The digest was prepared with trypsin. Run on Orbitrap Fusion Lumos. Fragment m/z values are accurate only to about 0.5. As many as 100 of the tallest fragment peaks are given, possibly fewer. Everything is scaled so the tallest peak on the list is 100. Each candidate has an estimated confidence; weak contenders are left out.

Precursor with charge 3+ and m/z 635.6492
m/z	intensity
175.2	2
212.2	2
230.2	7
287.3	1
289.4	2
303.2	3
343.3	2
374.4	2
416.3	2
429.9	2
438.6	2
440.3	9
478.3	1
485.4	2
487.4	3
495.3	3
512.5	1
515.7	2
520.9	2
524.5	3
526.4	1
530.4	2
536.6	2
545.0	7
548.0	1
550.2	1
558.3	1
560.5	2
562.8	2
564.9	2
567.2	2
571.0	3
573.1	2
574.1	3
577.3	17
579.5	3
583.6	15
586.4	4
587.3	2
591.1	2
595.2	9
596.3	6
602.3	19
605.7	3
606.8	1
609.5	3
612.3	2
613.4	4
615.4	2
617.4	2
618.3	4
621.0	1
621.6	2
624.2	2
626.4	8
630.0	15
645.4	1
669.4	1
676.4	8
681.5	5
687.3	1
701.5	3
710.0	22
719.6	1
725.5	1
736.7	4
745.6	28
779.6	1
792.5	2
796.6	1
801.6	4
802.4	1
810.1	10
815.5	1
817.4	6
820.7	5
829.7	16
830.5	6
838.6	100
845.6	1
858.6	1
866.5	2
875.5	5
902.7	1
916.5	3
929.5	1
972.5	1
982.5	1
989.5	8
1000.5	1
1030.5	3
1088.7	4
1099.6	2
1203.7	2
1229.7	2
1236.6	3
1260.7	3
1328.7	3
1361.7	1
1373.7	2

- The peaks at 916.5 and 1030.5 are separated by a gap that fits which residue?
  It works out to 114.0, which fits asparagine (N) (residue mass 114.0).

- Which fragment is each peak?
  303.2 → y_2 +QR
440.3 → y_3 +H
577.3 → y_4 +H
289.4 → y_4++
676.4 → y_5 +V
875.5 → y_7 +QA
989.5 → y_8 +N
495.3 → y_8++
1088.7 → y_9 +V
545.0 → y_9++
1260.7 → y_11 +GD
681.5 → y_12++ +T
710.0 → y_13++ +G
745.6 → y_14++ +A
810.1 → y_15++ +E
838.6 → y_16++ +G
230.2 → b_2 +TK
416.3 → b_4 +GE
487.4 → b_5 +A
817.4 → b_9
916.5 → b_10 +V
1030.5 → b_11 +N
615.4 → b_13++ +QA
1328.7 → b_14 +V
829.7 → y_16-H2O++
212.2 → b_2-H2O
617.4 → a_7
602.3 → y_10++ or y_17+++
630.0 → prec-H2O+++

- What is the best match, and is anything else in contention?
  TKGEAGTGDVNQAVHHQR - 99%

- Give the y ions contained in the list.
  y2, y3, y4, y5, y7, y8, y9, y11, y12, y13, y14, y15 and y16.

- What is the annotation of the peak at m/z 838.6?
  The m/z 838.6 peak is y_16++, meaning the last 16 residues (GEAGTGDVNQAVHHQR), charge 2+.

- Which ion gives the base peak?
  The ion y_16++ accounts for m/z 838.6: the last 16 residues (GEAGTGDVNQAVHHQR), charge 2+.

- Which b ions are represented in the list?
  b2, b4, b5, b9, b10, b11, b13 and b14.